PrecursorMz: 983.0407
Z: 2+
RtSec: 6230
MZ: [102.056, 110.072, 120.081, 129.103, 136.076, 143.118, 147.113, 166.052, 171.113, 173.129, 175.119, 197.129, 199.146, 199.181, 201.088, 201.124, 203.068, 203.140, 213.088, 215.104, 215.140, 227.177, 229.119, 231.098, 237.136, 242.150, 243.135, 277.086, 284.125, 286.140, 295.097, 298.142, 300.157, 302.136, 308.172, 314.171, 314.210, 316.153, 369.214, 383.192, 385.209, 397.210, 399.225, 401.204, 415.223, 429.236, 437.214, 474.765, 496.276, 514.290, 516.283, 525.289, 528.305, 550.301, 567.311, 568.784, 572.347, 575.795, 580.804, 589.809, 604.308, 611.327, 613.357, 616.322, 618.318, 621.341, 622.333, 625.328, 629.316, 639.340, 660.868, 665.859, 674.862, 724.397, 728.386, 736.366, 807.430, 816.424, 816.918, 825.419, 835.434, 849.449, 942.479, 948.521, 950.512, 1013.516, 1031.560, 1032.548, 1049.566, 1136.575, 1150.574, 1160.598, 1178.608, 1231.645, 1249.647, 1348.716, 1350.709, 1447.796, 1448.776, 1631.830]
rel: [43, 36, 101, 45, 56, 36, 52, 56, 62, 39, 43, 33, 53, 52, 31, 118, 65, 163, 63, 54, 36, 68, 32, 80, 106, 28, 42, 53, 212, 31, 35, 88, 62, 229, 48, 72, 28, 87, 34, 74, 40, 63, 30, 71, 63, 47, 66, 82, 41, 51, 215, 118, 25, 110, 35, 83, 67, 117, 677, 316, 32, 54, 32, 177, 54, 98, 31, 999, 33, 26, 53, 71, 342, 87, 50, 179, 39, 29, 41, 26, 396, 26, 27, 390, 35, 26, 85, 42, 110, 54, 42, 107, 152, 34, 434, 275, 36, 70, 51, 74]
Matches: {"VHAELADVLTEAVVDSILA": "99%"}
Modified residues: none; Elemental formula: C87H145N21O30; Calculated monoisotopic mass: 1964.0466 Da; Precursor mass error: +10.3 ppm; Share of listed intensity explained: 81%; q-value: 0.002; Source protein: T-complex protein 1 subunit zeta (CCT6A, P40227); Protein positions: 160-178; Termini: one end was not made by the enzyme
Marked peaks: 102.056 (immonium E), 110.072 (immonium H), 143.118 (int. AV-CO), 171.113 (int. AV), 173.129 (int. SI-CO), 197.129 (int. LT-H2O), 199.146 (int. VV), 199.181 (int. IL-CO), 201.088 (int. AE), 201.124 (int. SI), 203.068 (int. DS), 203.140 (y2), 213.088 (int. TE-H2O), 215.104 (int. DV), 215.140 (int. LT), 227.177 (int. IL), 231.098 (int. TE), 237.136 (b2), 243.135 (int. EL), 284.125 (int. TEA-H2O), 286.140 (int. ADV), 298.142 (int. DSI-H2O), 300.157 (int. LAD), 302.136 (int. TEA), 308.172 (b3), 314.171 (int. AEL), 314.210 (int. VLT), 316.153 (int. DSI), 385.209 (int. AELA), 399.225 (int. LADV), 401.204 (int. TEAV), 415.223 (int. LTEA), 429.236 (int. DVLT), 437.214 (b4), 474.765 (b9²⁺), 516.283 (b10-H2O²⁺), 525.289 (b10²⁺), 550.301 (b5), 580.804 (b11-H2O²⁺), 589.809 (b11²⁺), 616.322 (b12-H2O²⁺), 621.341 (b6), 625.328 (b12²⁺), 665.859 (b13-H2O²⁺), 674.862 (b13²⁺), 724.397 (b14²⁺), 736.366 (b7), 816.424 (b16-H2O²⁺), 816.918 (b16-H2O²⁺ 13C), 825.419 (b16²⁺), 835.434 (b8), 948.521 (b9), 1031.560 (b10-H2O), 1049.566 (b10), 1160.598 (b11-H2O), 1178.608 (b11), 1231.645 (b12-H2O), 1249.647 (b12), 1348.716 (b13), 1447.796 (b14), 1631.830 (b16-H2O)

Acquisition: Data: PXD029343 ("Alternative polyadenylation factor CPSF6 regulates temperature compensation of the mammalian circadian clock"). Sample species: Homo sapiens. Cells lysed in 4% SDS, reduced/alkylated, acetone-precipitated, LysC/trypsin digested, SDB-RPS StageTip cleanup; 120-min gradient on 50-cm C18 column, nanoLC 1200 coupled to Q Exactive HF-X, data-dependent top-15, label-free quantification. Sample details: strain: U-2 OS; material: cells. Protein digestion was performed with trypsin. Fragmentation: HCD.